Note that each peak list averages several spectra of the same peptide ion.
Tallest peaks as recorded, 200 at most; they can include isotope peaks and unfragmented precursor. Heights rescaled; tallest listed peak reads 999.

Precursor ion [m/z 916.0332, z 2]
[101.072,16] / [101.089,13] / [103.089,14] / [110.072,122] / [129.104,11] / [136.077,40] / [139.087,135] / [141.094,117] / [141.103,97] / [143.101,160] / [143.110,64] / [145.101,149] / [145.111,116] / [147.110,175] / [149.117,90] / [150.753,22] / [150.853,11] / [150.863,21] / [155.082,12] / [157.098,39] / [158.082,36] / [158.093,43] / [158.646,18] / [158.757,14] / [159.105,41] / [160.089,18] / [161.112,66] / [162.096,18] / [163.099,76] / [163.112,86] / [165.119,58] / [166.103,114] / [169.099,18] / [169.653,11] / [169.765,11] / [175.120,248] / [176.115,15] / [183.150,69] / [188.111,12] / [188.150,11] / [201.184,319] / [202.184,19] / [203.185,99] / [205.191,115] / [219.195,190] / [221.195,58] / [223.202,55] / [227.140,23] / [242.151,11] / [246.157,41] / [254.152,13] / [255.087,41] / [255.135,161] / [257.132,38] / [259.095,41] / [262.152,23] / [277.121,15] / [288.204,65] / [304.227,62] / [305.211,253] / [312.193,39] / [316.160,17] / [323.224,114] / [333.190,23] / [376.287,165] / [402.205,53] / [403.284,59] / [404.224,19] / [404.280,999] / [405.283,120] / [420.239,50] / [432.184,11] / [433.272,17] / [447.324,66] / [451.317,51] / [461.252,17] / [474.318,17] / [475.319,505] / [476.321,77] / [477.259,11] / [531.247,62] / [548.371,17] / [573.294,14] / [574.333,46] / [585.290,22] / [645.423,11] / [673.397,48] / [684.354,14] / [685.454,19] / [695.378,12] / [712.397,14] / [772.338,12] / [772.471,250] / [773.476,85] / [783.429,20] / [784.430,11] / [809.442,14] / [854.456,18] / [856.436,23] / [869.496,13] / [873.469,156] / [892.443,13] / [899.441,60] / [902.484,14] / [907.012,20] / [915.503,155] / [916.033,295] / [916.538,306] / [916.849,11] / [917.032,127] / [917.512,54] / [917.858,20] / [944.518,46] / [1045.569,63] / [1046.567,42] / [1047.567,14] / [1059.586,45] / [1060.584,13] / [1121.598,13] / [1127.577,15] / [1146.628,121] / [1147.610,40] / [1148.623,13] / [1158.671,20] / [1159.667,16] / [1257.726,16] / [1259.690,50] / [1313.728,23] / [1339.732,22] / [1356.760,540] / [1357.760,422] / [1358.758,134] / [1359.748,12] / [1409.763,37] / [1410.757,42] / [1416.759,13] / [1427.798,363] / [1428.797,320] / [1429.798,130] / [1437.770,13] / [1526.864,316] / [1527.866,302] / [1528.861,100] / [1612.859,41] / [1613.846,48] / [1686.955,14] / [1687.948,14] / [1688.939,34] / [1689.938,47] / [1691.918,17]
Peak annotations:
* 175.120 = y1
* 246.157 = y2
* 333.190 = y3
* 461.252 = y4
* 574.333 = y5
* 673.397 = y6
* 772.471 = y7
* 944.518 = y9
* 1045.569 = y10
* 1146.628 = y11
* 1259.690 = y12
* 1356.760 = y13
* 1427.798 = y14
* 404.280 = b1
* 475.319 = b2
* 685.454 = b4
* 1059.586 = b8
* 1158.671 = b9
* 1257.726 = b10
* 158.093 = y1-NH3
* 316.160 = y3-NH3
* 869.496 = y8-H2O
* 1339.732 = y13-NH3
* 1409.763 = y14-H2O
* 1410.757 = y14-NH3
* 376.287 = a1
* 447.324 = a2
* 907.012 = p-H2O²⁺
* 916.033 = p²⁺
* 141.103 = internal AP-CO
* 169.099 = internal AP
* 242.151 = internal LQ
* 312.193 = internal PIT
* 585.290 = internal PITTGD
* 101.072 = Q immonium
* 305.211 = tag ion
* 405.283 = b1 isotope
* 476.321 = b2 isotope
* 773.476 = y7 isotope
* 916.538 = p²⁺ isotope
* 917.032 = p²⁺ 2nd isotope
* 1046.567 = y10 isotope
* 1047.567 = y10 2nd isotope
* 1060.584 = b8 isotope
* 1159.667 = b9 isotope
* 1357.760 = y13 isotope
* 1358.758 = y13 2nd isotope
* 1359.748 = y13 3rd isotope
* 1428.797 = y14 isotope
* 1429.798 = y14 2nd isotope
Candidates:
1. [iTRAQ8plex]-VAPITTGDVVLQSAR [99%]
Modifications: an iTRAQ 8-plex tag on the N-terminus; Elemental formula: C73[13C]7H139N22[15N]O25; Monoisotopic mass: 1830.0518 Da; Protein match: Lipoprotein-releasing system transmembrane protein LolC (lolC, P0ADC3); Protein's organism: Escherichia coli; Residues whose order the peaks leave open: G7-D8

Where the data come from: The biological material was derived from Escherichia coli. MS2 fragmentation method: HCD.